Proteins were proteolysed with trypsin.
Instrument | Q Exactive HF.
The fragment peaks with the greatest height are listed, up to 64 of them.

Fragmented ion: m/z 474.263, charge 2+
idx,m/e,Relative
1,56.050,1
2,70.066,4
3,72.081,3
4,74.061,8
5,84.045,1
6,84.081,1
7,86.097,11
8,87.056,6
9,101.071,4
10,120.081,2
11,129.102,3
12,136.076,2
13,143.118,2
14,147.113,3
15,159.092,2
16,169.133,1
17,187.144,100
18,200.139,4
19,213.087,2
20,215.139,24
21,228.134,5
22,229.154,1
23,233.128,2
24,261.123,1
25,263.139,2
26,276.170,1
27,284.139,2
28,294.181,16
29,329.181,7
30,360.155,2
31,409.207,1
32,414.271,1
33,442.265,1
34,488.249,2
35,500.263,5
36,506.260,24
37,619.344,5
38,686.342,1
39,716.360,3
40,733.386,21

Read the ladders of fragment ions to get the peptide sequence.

Given a precursor m/z of 474.263 and a charge of 2+, the neutral mass equals 946.511 Da.

y ladder as read from the C-terminus, with water plus a proton (19.018) as the base:
y1 147.113: +128.095 = K
y2 294.181: +147.068 = F
y3 409.207: +115.026 = D
y4 506.260: +97.053 = P
y5 619.344: +113.084 = L/I
y6 733.386: +114.042 = N
From the last y ion to the whole peptide (MH+): 214.13 = a gap that could be L/I + T

With a proton (1.007) as the starting point, the b ladder from the N-terminus reads:
b2 215.139: +214.132 = a gap that could be L/I + T
b3 329.181: +114.042 = N
b4 442.265: +113.084 = L/I

Together the steps give [214.132]NLPDFK, with each open stretch written as its mass. Read L as L or I.

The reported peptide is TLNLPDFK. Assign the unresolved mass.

- TL: calculated 214.132, observed 214.132
Peptide mass: 946.512 Da (calculated).

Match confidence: very high, 99%
Ions assigned: 187.144 [a2] | 215.139 [b2] | 506.260 [y4] | 733.386 [y6] | 294.181 [y2] | 86.097 [immonium L/I] | 74.061 [a1] | 329.181 [b3] | 87.056 [immonium N] | 228.134 [int LN] | 619.344 [y5] | 200.139 [int LN-CO] | 70.066 [immonium P] | 147.113 [y1] | 716.360 [y6-NH3] | 129.102 [y1-H2O] | 360.155 [int PDF] | 488.249 [y4-H2O] | 120.081 [immonium F] | 213.087 [int PD] | 442.265 [b4] | 276.170 [y2-H2O] | 409.207 [y3] | 414.271 [a4] | 84.081 [immonium K-NH3]